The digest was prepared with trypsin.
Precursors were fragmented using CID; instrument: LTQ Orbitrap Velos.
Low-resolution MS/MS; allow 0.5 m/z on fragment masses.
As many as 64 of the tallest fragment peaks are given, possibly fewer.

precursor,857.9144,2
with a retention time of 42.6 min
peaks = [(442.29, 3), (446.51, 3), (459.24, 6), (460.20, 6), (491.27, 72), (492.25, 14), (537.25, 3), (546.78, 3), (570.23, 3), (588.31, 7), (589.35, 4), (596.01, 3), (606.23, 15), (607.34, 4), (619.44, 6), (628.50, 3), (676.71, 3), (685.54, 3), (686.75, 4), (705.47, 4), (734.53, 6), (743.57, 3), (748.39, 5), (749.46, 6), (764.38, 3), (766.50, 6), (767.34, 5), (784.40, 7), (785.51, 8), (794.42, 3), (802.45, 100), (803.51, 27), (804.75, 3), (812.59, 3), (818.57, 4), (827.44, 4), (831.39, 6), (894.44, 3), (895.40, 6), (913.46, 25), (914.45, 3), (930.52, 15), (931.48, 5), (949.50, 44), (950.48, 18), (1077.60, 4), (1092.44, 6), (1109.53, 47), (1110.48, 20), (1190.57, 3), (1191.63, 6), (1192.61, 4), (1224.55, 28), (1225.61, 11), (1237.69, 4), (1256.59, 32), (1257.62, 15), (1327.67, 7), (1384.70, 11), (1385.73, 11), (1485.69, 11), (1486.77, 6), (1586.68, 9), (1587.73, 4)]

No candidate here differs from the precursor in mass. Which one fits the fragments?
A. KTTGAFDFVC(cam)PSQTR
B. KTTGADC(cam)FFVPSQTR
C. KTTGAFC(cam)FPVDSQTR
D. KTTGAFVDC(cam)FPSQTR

C = KTTGAFC(cam)FPVDSQTR. How many b and y ions match? 14 for A, 12 for B, 17 for C and 15 for D.

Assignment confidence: very strong
Explained peaks: 442.29 b5-NH3+; 459.24 b5+; 491.27 y4+; 492.25 y4+ iso1; 606.23 y5+; 607.34 y5+ iso1; 705.47 y6+; 748.39 b7-H2O+; 749.46 b7-NH3+; 766.50 b7+; 784.40 y7-H2O+; 802.45 y7+; 803.51 y7+ iso1; 895.40 b8-H2O+; 913.46 b8+; 914.45 b8+ iso1; 949.50 y8+; 950.48 y8+ iso1; 1109.53 y9+; 1110.48 y9+ iso1; 1224.55 b11+; 1225.61 b11+ iso1; 1256.59 y10+; 1257.62 y10+ iso1; 1327.67 y11+; 1384.70 y12+; 1385.73 y12+ iso1; 1485.69 y13+; 1486.77 y13+ iso1; 1586.68 y14+; 1587.73 y14+ iso1